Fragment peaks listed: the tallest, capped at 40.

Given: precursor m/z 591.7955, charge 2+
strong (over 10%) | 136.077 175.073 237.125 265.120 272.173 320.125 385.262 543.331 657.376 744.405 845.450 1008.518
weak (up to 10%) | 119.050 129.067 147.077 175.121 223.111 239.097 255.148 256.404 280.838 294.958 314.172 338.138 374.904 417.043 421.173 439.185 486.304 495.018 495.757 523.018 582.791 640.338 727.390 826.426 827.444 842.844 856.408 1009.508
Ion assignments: 175.121: y1+, 272.173: y2+, 385.262: y3+, 486.304: y4+, 543.331: y5+, 657.376: y6+, 744.405: y7+, 845.450: y8+, 1008.518: y9+, 175.073: b2+, 338.138: b3+, 439.185: b4+, 255.148: y2-NH3+, 640.338: y6-NH3+, 727.390: y7-NH3+, 827.444: y8-H2O+, 495.757: y9-H2O++, 320.125: b3-H2O+, 421.173: b4-H2O+, 147.077: a2+, 582.791: parent-H2O++, 237.125: int. YT-CO, 265.120: int. YT, 136.077: imm Y
Match: SSYTSNGTLPR
How sure: 99%
Modifications: none
Molecular formula: C49H79N15O19
Theoretical neutral mass: 1181.5677 Da
Intensity explained: 90%
Source protein: Semaphorin-6D (SEMA6D, Q8NFY4)
Protein's organism: Homo sapiens

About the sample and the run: Source organism: Homo sapiens. Fragmentation mode: HCD.